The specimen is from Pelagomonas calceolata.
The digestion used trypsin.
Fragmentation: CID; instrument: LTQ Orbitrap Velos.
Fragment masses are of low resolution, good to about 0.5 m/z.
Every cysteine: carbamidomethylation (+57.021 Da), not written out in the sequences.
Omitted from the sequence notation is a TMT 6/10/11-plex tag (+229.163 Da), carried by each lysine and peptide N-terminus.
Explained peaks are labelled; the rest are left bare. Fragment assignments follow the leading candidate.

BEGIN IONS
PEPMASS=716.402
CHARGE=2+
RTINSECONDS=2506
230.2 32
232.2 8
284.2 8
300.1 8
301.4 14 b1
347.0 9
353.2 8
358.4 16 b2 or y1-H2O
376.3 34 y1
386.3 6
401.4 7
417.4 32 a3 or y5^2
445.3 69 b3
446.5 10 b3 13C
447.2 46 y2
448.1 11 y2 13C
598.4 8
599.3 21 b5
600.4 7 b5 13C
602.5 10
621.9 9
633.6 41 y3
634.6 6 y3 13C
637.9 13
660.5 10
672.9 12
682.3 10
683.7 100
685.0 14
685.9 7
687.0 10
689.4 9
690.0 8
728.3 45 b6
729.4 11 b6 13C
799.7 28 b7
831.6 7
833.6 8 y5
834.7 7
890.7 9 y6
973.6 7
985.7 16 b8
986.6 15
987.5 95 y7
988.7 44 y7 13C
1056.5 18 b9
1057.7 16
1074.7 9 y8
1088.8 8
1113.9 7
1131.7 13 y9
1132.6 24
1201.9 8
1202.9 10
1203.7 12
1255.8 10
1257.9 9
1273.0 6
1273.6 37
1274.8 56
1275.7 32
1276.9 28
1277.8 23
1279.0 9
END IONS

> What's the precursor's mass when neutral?
By the relation M = (m/z − 1.00728) × 2, M is 1430.789 Da.

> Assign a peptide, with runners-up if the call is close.
AGSPGEAWAK (99%)

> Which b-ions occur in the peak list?
b1, b3, b5, b6, b7, b8 and b9.

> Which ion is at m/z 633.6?
For m/z 633.6, the assignment is y3: the last 3 residues (WAK), charge 1+.